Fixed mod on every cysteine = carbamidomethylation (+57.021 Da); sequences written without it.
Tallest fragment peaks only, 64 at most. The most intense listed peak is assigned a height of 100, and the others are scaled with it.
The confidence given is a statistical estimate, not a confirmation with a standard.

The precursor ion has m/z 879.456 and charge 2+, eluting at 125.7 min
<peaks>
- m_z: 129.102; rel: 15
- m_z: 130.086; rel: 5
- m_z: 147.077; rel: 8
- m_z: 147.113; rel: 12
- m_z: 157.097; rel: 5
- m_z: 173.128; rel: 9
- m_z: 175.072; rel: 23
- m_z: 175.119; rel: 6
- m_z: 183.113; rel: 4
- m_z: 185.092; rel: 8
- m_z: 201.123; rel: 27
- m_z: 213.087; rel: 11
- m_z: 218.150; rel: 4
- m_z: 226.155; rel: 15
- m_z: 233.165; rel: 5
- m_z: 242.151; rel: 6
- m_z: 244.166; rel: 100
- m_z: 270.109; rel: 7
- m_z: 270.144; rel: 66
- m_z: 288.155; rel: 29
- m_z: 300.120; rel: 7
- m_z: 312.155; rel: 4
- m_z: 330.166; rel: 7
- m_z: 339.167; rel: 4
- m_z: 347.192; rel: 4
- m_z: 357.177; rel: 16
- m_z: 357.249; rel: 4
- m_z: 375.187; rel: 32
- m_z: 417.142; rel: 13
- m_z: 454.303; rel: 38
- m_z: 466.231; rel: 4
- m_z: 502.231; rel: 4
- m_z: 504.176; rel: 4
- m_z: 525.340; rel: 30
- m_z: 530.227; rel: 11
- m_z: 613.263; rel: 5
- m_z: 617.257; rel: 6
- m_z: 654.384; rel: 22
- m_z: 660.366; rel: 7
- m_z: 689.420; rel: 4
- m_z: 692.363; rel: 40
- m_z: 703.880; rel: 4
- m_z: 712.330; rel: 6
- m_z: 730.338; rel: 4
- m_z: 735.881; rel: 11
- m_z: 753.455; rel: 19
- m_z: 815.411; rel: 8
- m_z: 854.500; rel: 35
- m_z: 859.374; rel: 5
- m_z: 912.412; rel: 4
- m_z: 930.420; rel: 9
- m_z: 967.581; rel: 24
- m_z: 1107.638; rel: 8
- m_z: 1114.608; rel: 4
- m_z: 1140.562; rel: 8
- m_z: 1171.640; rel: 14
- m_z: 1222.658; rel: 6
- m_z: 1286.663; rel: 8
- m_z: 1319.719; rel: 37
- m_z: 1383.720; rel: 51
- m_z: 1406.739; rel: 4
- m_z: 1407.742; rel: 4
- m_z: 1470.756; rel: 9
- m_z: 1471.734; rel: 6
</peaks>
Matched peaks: 147.113: y1; 244.166: y2; 357.249: y3; 454.303: y4; 525.340: y5; 654.384: y6; 753.455: y7; 854.500: y8; 967.581: y9; 1114.608: y10; 1171.640: y11; 1286.663: y12; 1383.720: y13; 692.363: y13^2+; 1470.756: y14; 735.881: y14^2+; 175.072: b2; 288.155: b3; 375.187: b4; 129.102: y1-18; 130.086: y1-17; 226.155: y2-18; 1107.638: y11-64; 1319.719: y13-64; 660.366: y13-64^2+; 703.880: y14-64^2+; 270.144: b3-18; 357.177: b4-18; 147.077: a2; 347.192: a4; 157.097: internal SP-28; 173.128: internal SL-28; 183.113: internal SL-18; 185.092: internal SP; 201.123: internal SL; 213.087: internal PD; 270.109: internal PDG; 300.120: internal SPD; 312.155: internal TVE-18; 330.166: internal TVE; 417.142: internal PDGM(ox); 530.227: internal PDGM(ox)L
Candidates:
* SSLSPDGM(ox)LTVEAPLPK, probability 99%
Modified residues: oxidation on M8 | Formula: C76H128N18O27S | Intensity explained: 88% | Cleavages seen: 15 of 16 | Source protein: Heat shock protein beta-1 (HSPB1, H0Z2A1) | Protein's organism: Taeniopygia guttata | Order not fixed by the main ion series: none

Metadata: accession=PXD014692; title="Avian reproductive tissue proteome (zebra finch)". Sample from Taeniopygia guttata. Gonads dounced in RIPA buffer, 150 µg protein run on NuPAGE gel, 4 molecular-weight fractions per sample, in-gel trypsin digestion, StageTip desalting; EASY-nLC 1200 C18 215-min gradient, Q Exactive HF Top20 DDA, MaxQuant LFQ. The sample: run type: fraction series; extract: RIPA buffer protein extract, SDS-PAGE in-gel tryptic digest. The proteins underwent trypsin digestion. Fragmentation mode: HCD.